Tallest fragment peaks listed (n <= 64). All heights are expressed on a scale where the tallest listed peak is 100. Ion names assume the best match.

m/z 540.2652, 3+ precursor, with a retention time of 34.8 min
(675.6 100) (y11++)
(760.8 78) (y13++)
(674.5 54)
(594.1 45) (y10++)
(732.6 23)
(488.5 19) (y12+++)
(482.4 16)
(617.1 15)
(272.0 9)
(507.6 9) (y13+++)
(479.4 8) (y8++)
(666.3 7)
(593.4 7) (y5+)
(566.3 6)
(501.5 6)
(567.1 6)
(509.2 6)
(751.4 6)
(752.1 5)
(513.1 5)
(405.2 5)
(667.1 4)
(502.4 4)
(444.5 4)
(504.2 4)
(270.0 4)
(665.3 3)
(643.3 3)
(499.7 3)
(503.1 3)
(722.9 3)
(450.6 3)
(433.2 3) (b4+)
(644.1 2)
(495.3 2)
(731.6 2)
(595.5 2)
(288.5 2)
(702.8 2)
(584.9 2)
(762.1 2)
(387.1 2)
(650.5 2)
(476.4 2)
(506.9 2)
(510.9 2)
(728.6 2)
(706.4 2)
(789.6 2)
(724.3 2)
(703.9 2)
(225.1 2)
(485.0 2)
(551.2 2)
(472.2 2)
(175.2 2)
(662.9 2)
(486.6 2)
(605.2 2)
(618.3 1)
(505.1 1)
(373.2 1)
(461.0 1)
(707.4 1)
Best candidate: VGLYTQC(cam)M(ox)GPAHLR (prob. 99%)
PTMs: carbamidomethylation on C7 and oxidation on M8
Share of listed intensity explained: 51%
Protein: Slit homolog 2 protein (SLIT2, A0A8V0Y6V4)
Protein positions: 229-242
Species: Gallus gallus
Measured neutral mass: 1617.774 Da
Order taken from the database: T5-Q6, C7-G9, P10-R14

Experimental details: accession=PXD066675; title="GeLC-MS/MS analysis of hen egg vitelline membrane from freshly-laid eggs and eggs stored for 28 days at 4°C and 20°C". This one is from Gallus gallus. Experimental condition: strain: Lohmann Tradition laying hens; material: egg vitelline membrane; time: 28 days storage; treatment: storage at 20 °C. Cleaved with trypsin. Recorded on LTQ Orbitrap Velos. Low-resolution MS/MS; allow 0.5 m/z on fragment masses.